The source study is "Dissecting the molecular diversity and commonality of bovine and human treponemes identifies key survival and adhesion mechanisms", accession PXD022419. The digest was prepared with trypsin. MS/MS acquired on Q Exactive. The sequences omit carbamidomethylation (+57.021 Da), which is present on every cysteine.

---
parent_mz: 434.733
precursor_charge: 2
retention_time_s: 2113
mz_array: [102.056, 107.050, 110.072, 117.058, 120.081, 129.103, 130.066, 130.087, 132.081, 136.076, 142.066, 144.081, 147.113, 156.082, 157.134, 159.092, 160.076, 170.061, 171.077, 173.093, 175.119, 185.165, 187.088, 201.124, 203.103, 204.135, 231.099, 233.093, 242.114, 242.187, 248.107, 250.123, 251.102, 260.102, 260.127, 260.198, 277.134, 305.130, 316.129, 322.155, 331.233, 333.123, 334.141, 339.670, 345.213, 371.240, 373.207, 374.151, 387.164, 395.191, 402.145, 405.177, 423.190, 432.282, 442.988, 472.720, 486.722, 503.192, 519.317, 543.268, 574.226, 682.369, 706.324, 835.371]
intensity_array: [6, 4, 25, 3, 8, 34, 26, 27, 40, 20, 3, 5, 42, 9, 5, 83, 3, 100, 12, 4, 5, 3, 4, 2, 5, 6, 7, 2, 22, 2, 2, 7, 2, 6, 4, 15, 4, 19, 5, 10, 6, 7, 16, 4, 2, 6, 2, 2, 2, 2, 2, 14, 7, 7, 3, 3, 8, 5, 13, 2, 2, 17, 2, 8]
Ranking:
* WYSTAIK [secure]
Calculated monoisotopic mass: 867.4491 Da
Share of listed intensity explained: 42%
Bonds covered: 6 of 6
Stretches of unproven order: none
Fragment matches: 129.103 [y1-H2O], 130.087 [y1-NH3], 136.076 [imm(Y)], 147.113 [y1], 159.092 [imm(W)], 242.114 [int(STA-H2O)], 242.187 [y2-H2O], 260.127 [int(STA)], 260.198 [y2], 322.155 [a2], 331.233 [y3], 373.207 [int(STAI)], 423.190 [int(YSTA)], 432.282 [y4], 519.317 [y5], 682.369 [y6]